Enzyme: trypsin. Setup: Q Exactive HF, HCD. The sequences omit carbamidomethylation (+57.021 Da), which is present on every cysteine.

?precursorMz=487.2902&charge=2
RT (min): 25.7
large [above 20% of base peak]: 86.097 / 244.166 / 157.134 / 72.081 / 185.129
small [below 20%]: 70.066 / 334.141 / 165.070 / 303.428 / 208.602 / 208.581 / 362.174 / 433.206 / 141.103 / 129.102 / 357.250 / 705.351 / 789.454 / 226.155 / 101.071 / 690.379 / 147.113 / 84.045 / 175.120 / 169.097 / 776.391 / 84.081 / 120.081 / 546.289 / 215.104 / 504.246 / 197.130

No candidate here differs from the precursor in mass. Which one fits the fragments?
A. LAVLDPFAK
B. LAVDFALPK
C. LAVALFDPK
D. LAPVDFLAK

The peptide is LAVDFALPK (B). Matched b and y ion counts: 4 for A, 7 for B, 5 for C and 3 for D.

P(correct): 99%
What each peak is: P immonium = 70.07, V immonium = 72.08, K-17 immonium = 84.08, L/I immonium = 86.10, F immonium = 120.08, y1-18 = 129.10, y1 = 147.11, a2 = 157.13, b2 = 185.13, int(VD) = 215.10, y2-18 = 226.16, y2 = 244.17, int(DFA) = 334.14, y3 = 357.25, int(VDF) = 362.17, int(AVDF) = 433.21, b5 = 546.29, y6 = 690.38, y7 = 789.45